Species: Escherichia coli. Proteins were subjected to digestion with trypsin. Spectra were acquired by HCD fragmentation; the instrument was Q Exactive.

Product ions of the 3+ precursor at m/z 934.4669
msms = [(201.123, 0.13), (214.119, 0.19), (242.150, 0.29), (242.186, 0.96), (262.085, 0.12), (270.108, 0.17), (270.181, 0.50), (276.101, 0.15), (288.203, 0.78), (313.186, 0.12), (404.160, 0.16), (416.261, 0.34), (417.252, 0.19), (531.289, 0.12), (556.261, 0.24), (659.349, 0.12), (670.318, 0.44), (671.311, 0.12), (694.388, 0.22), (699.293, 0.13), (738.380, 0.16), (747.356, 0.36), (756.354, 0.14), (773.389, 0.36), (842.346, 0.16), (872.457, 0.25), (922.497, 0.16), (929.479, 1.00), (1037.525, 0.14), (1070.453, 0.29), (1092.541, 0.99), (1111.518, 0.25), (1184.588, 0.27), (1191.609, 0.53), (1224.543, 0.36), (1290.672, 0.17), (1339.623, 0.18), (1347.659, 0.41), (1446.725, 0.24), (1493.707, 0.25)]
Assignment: LQM(+15.99)QQLQQNNIVYFDLDKYDIR, probable, 90%
Modifications: oxidation on M3
Chemical formula: C124H193N33O39S
Backbone bonds with an ion: 8 of 21
Order not fixed by the main ion series: L1-Q2, M3-I11, L16-D17, K18-D20, I21-R22
Ions assigned:
* 242.150 = b2
* 288.203 = y2
* 404.160 = internal QM(+15.99)Q
* 694.388 = y5
* 922.497 = y7
* 1037.525 = y8
* 1111.518 = b9-17
* 1184.588 = y9
* 1347.659 = y10
* 1446.725 = y11